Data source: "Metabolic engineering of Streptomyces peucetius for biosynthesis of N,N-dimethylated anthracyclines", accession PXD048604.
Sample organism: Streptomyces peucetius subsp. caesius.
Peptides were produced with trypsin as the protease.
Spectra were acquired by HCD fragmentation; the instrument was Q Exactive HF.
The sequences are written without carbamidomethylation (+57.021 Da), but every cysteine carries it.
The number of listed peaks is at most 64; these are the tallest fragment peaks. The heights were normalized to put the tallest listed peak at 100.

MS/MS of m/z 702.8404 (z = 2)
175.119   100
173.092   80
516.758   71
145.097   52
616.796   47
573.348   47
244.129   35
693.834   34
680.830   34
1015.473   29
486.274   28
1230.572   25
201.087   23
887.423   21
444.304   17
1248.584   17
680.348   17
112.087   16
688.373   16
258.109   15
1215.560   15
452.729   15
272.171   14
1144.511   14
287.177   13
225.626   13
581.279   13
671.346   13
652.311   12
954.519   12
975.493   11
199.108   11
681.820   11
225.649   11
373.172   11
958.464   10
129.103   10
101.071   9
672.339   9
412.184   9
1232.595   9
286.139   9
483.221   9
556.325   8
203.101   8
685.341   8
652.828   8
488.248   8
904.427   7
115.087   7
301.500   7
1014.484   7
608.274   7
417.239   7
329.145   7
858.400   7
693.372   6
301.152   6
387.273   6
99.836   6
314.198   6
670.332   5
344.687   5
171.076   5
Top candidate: TAAEGASEDELRR, probability 99%
Elemental formula: C55H93N19O24
Monoisotopic mass: 1403.6641 Da
Mass error: +1.5 ppm
Share of listed intensity explained: 69%
Species: Streptomyces peucetius
Observed mass: 1403.666 Da
Stretches of unproven order: S7-E8, L11-R12
Annotated peaks: immonium R-NH3 = 112.09, a(2)+ = 145.10, b(2)+ = 173.09, y(1)+ = 175.12, internal AE = 201.09, b(3)+ = 244.13, internal AEG = 258.11, internal AAEG = 329.15, b(4)+ = 373.17, b(5)-H2O+ = 412.18, y(3)+ = 444.30, y(7)++ = 452.73, b(6)-H2O+ = 483.22, y(8)++ = 488.25, y(9)++ = 516.76, y(4)-NH3+ = 556.33, y(4)+ = 573.35, y(10)++ = 581.28, y(11)++ = 616.80, y(12)++ = 652.31, y(5)-NH3+ = 671.35, y(5)+ = 688.37, precursor-H2O++ = 693.83, y(7)-NH3+ = 887.42, y(8)-NH3+ = 958.46, y(8)+ = 975.49, y(9)-NH3+ = 1015.47, y(11)-NH3+ = 1215.56, b(12)+ = 1230.57, y(11)+ = 1232.60